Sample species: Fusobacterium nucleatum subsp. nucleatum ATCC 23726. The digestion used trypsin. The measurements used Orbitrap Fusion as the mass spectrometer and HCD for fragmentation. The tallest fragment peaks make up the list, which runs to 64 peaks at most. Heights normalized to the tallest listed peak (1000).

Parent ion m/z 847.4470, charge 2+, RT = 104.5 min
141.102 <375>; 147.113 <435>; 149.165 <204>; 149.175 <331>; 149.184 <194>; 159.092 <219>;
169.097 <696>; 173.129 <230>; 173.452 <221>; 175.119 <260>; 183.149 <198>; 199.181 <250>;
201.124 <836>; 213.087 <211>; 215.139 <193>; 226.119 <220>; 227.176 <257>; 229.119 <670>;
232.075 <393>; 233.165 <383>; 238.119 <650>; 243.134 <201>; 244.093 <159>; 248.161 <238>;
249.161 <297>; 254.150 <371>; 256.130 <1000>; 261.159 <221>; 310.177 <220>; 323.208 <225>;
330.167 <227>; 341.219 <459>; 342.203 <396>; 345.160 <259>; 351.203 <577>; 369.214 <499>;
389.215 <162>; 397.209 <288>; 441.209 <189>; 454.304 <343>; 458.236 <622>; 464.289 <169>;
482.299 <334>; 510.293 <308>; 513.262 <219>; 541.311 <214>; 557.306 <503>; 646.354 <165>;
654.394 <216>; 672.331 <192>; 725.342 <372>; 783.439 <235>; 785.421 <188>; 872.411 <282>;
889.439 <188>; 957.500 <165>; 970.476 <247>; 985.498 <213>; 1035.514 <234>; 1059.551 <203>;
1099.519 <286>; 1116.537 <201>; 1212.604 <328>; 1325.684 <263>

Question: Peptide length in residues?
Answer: 15 residues.

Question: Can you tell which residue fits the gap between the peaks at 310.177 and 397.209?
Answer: The gap comes to 87.032. The residue that fits is serine (S), residue mass 87.032.

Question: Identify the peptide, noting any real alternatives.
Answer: PASILIETTEELSYK, very high, 99%

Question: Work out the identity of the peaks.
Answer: 141.102 -> a2; 147.113 -> y1; 169.097 -> b2; 238.119 -> b3-H2O; 256.130 -> b3; 310.177 -> y2; 330.167 -> internal ELS; 341.219 -> a4; 351.203 -> b4-H2O; 369.214 -> b4; 397.209 -> y3; 454.304 -> a5; 464.289 -> b5-H2O; 482.299 -> b5; 510.293 -> y4; 970.476 -> y8; 1099.519 -> y9; 1212.604 -> y10; 1325.684 -> y11

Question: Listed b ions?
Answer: b2, b3, b4 and b5.

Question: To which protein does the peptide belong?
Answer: Phosphoribosylformylglycinamidine synthase (purL, D5RA32), residues 903 to 917.